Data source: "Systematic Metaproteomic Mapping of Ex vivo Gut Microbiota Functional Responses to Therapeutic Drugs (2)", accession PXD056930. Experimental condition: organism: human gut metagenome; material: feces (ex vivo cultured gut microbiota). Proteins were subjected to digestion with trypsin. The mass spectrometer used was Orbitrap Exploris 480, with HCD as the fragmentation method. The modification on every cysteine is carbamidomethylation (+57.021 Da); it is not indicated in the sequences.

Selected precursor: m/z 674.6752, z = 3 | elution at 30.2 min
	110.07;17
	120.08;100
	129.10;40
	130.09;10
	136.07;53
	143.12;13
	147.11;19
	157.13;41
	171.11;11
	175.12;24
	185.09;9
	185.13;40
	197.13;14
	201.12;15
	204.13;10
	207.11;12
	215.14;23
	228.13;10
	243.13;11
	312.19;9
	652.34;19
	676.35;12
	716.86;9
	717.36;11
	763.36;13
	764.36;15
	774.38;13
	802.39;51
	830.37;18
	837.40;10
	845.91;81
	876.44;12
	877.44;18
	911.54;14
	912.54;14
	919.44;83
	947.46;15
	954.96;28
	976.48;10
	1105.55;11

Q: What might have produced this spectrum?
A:
1. LAFSGNEVTRPVISECSR, 99%

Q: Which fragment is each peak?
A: 120.08 (imm F) | 157.13 (a_2) | 175.12 (y_1) | 185.13 (b_2) | 197.13 (internal-PV) | 201.12 (internal-VT) | 652.34 (y_11(2+)) | 716.86 (y_12(2+)) | 717.36 (y_12(2+) isotope) | 802.39 (y_14(2+)) | 837.40 (y_15-NH3(2+)) | 845.91 (y_15(2+)) | 919.44 (b_9) | 947.46 (y_8) | 954.96 (y_17(2+))

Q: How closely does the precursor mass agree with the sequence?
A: Theory gives m/z 674.6740; the error is then +1.9 ppm.